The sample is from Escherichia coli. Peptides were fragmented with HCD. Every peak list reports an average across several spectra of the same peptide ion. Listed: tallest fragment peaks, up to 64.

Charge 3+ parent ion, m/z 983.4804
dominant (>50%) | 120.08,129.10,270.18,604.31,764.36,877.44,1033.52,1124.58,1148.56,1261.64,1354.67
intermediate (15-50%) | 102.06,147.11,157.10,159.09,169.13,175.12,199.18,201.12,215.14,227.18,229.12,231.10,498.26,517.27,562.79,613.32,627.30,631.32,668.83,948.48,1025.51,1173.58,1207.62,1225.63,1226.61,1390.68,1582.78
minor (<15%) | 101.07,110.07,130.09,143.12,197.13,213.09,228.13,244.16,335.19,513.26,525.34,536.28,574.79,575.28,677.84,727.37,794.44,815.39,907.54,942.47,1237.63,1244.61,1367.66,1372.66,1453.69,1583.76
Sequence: [Succinyl]-ILLSSMPGC[Carbamidomethyl]AVTEVEIDGVLHEYSTK
Est. probability: 90%
Other possibilities: none in contention
Modified residues: succinylation on the N-terminus and carbamidomethylation on C9
Chemical formula: C128H206N30O45S2
Backbone bonds with an ion: 10 of 25
Organism: Escherichia coli
Order taken from the database: I1-V14, G18-V19, S24-T25
What each peak is: 102.06 Imm-E, 110.07 Imm-H, 129.10 y1-H2O, 130.09 y1-NH3, 147.11 y1, 159.09 y3-H2O 2+, 270.18 int GVL, 335.19 y3, 498.26 y4, 517.27 y9 2+, 574.79 y10 2+, 575.28 y10 2+ isotope, 627.30 y5, 631.32 y11 2+, 727.37 b6-H2O, 764.36 y6, 877.44 y7, 1033.52 y9, 1148.56 y10, 1244.61 y11-NH3, 1261.64 y11, 1372.66 y12-H2O, 1390.68 y12